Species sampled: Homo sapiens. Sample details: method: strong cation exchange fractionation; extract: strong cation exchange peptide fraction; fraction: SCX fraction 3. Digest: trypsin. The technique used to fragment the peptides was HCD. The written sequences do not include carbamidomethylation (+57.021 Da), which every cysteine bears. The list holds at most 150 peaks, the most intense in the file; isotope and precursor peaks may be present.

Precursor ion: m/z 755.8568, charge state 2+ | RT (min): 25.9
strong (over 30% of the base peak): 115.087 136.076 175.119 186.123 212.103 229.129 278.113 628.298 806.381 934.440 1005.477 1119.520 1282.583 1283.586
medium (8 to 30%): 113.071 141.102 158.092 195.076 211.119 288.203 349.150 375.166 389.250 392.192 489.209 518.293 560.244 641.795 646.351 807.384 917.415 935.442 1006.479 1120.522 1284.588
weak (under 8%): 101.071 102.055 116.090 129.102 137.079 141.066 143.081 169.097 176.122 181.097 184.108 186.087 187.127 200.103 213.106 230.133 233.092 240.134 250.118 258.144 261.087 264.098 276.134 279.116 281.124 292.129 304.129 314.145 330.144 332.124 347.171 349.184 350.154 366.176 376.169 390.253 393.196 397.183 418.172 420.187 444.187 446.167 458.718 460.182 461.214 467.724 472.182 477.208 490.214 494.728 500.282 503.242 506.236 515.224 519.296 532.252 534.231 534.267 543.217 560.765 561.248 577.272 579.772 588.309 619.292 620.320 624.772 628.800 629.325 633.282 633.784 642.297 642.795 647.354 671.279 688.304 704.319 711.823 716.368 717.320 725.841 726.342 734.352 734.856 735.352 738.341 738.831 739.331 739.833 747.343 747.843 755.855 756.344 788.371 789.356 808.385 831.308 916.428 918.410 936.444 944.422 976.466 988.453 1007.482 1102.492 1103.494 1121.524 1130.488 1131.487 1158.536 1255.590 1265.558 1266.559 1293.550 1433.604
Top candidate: AR[+0.9840]YNAQCQETIR (prob. 99%)
Formula: C61H99N21O22S; Calculated monoisotopic mass: 1509.6994 Da; Bond coverage: 10 of 11; From protein: Midkine (MDK, P21741); Protein positions: 110-121
Fragment assignments: y(1)+ (175.119), y(2)+ (288.203), y(3)+ (389.250), y(4)+ (518.293), y(5)+ (646.351), y(6)+ (806.381), y(7)+ (934.440), y(7)++ (467.724), y(8)+ (1005.477), y(8)++ (503.242), y(9)+ (1119.520), y(10)+ (1282.583), y(10)++ (641.795), b(2)+ (229.129), b(3)+ (392.192), b(4)+ (506.236), b(5)+ (577.272), y(1)-NH3+ (158.092), y(4)-H2O+ (500.282), y(5)-NH3+ (629.325), y(6)-H2O+ (788.371), y(6)-NH3+ (789.356), y(7)-H2O+ (916.428), y(7)-NH3+ (917.415), y(7)-H2O++ (458.718), y(8)-NH3+ (988.453), y(8)-NH3++ (494.728), y(9)-NH3+ (1102.492), y(10)-NH3+ (1265.558), y(10)-NH3++ (633.282), y(11)-NH3++ (711.823), b(2)-H2O+ (211.119), b(2)-NH3+ (212.103), b(3)-NH3+ (375.166), b(4)-NH3+ (489.209), b(5)-NH3+ (560.244), b(6)-NH3+ (688.304), precursor-NH3++ (747.343), precursor++ (755.855), int NA (186.087), int AQ (200.103), int YN-CO (250.118), int YN (278.113), int NAQ (314.145), int YNA (349.150), int YNAQ (477.208), immonium Q (101.071), immonium E (102.055), immonium Y (136.076), immonium Y iso1 (137.079), y(1)+ iso1 (176.122), b(2)-NH3+ iso1 (213.106), b(2)+ iso1 (230.133), int YN iso1 (279.116), int YNA iso1 (350.154), b(3)-NH3+ iso1 (376.169), y(3)+ iso1 (390.253), b(3)+ iso1 (393.196), b(4)-NH3+ iso1 (490.214), y(4)+ iso1 (519.296), b(5)-NH3+ iso1 (561.248), y(10)-NH3++ iso1 (633.784), y(10)++ iso1 (642.297), y(10)++ iso2 (642.795), y(5)+ iso1 (647.354), precursor-NH3++ iso1 (747.843), y(6)+ iso1 (807.384), y(6)+ iso2 (808.385), y(7)-NH3+ iso1 (918.410), y(7)+ iso1 (935.442), y(7)+ iso2 (936.444), y(8)+ iso1 (1006.479), y(8)+ iso2 (1007.482), y(9)-NH3+ iso1 (1103.494), y(9)+ iso1 (1120.522), y(9)+ iso2 (1121.524), y(10)-NH3+ iso1 (1266.559), y(10)+ iso1 (1283.586), y(10)+ iso2 (1284.588)